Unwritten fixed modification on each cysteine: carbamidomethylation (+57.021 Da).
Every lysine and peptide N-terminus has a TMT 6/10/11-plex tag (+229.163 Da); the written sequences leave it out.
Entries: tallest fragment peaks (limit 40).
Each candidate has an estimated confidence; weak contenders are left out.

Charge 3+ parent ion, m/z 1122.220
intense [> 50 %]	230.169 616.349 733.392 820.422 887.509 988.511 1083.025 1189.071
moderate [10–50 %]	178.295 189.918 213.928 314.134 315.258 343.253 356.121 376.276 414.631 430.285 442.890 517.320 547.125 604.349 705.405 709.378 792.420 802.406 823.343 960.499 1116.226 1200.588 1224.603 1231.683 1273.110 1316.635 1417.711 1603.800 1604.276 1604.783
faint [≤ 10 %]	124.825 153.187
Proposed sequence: LSSSESPAPDTGSSAASGEADTSRPGTQQK [0.99]
Modifications: only the fixed ones
Monoisotopic mass: 3363.6432 Da
Matched intensity: 79%
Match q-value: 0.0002
Protein match: Kinesin-like protein KIF21A (Kif21a, Q9QXL2)
Position in protein: 854-883
Taxon: Mus musculus
Precursor neutral mass: 3363.638 Da
Matched peaks: y1 at 376.276 | y6 at 887.509 | y9 at 1231.683 | y9^2+ at 616.349 | y11^2+ at 709.378 | y13 at 1603.800 | y13^2+ at 802.406 | y17^2+ at 960.499 | y20^2+ at 1083.025 | y22^2+ at 1189.071 | y23^2+ at 1224.603 | y24^2+ at 1273.110 | b1 at 343.253 | b2 at 430.285 | b3 at 517.320 | b4 at 604.349 | b5 at 733.392 | b6 at 820.422 | b8 at 988.511 | b10 at 1200.588 | a1 at 315.258 | parent-18^3+ at 1116.226 | internal ESP at 314.134 | cleaved tag at 230.169

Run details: The study's record names Homo sapiens and Mus musculus. Experimental condition: method: TMT isobaric labelling, high pH reversed-phase fractionation, nanoLC-MS/MS DDA; fraction: fraction 7. Digestion was done with trypsin. The fragmentation method was HCD.